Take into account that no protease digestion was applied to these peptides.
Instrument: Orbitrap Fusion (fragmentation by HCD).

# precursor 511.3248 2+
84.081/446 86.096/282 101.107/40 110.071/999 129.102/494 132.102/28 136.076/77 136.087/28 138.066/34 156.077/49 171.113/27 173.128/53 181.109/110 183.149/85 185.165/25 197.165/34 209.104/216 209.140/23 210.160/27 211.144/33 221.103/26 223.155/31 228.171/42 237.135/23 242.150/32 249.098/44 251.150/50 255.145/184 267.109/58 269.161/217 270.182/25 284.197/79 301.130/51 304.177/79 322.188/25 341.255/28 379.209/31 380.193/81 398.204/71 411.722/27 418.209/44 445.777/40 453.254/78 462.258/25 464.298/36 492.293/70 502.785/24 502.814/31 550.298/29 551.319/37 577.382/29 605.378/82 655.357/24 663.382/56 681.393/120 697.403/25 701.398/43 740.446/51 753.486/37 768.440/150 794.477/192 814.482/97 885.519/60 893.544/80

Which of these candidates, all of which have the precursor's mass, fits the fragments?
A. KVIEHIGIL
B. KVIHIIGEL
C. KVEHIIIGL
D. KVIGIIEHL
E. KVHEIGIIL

The answer is D.

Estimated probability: 0.99
Fragment ions:
m/z 132.102: y1
m/z 269.161: y2
m/z 398.204: y3
m/z 681.393: y6
m/z 794.477: y7
m/z 893.544: y8
m/z 228.171: b2
m/z 341.255: b3
m/z 753.486: b7
m/z 445.777: b8^2+
m/z 251.150: y2-H2O
m/z 380.193: y3-H2O
m/z 663.382: y6-H2O
m/z 210.160: b2-H2O
m/z 211.144: b2-NH3
m/z 101.107: a1
m/z 502.814: precursor-NH3^2+
m/z 171.113: int IG
m/z 249.098: int EH-H2O
m/z 267.109: int EH
m/z 270.182: int VIG
m/z 284.197: int IGI
m/z 84.081: Imm-K-NH3
m/z 86.096: Imm-L/I
m/z 110.071: Imm-H